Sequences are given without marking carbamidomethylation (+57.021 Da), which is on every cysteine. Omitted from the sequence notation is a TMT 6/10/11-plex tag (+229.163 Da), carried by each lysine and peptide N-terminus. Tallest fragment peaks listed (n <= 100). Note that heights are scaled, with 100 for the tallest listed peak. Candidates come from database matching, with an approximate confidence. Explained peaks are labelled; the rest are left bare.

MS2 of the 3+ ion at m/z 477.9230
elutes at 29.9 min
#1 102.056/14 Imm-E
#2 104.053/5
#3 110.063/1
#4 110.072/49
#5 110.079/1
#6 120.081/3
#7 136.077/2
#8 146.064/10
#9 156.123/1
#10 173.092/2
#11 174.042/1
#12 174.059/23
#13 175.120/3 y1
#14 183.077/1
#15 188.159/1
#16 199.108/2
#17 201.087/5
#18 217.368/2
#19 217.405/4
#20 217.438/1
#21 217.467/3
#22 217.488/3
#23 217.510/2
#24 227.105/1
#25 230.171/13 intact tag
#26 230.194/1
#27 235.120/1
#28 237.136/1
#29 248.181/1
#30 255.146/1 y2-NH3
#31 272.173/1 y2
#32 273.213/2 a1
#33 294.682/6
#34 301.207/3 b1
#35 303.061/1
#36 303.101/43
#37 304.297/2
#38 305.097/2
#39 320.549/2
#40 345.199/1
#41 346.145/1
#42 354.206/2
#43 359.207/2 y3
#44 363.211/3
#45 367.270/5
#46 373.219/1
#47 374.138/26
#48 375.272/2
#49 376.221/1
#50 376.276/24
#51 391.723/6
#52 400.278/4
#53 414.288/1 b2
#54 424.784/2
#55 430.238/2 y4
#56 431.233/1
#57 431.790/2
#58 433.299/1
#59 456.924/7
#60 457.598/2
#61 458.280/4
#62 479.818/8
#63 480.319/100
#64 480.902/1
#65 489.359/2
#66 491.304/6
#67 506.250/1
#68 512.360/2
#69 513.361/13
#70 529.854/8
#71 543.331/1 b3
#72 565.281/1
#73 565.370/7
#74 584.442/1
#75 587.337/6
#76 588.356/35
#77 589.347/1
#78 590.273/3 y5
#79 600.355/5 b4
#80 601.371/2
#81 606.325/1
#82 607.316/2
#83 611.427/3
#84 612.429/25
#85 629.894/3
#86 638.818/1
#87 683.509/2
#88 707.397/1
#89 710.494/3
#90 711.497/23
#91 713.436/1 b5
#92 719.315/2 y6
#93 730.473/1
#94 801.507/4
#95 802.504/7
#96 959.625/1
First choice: ALEGIECASPR
Reliability: 90%
Runners-up: none
Monoisotopic mass: 1430.7391 Da
Error: +5.7 ppm
Share of listed intensity explained: 9%
Bond coverage: 10 of 10
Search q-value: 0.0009
Protein: TM2 domain-containing protein 2 (Tm2d2, Q566R2)
Position in protein: 122-132

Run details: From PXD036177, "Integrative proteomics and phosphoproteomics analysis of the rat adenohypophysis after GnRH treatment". The sample material stems from Rattus norvegicus. Recorded for this sample: material: adenohypophysis; multiplexed conditions: negative control and GnRH (gonadorelin) treated. Proteolysis: trypsin. Mass spectrometer Q Exactive HF, fragmentation HCD.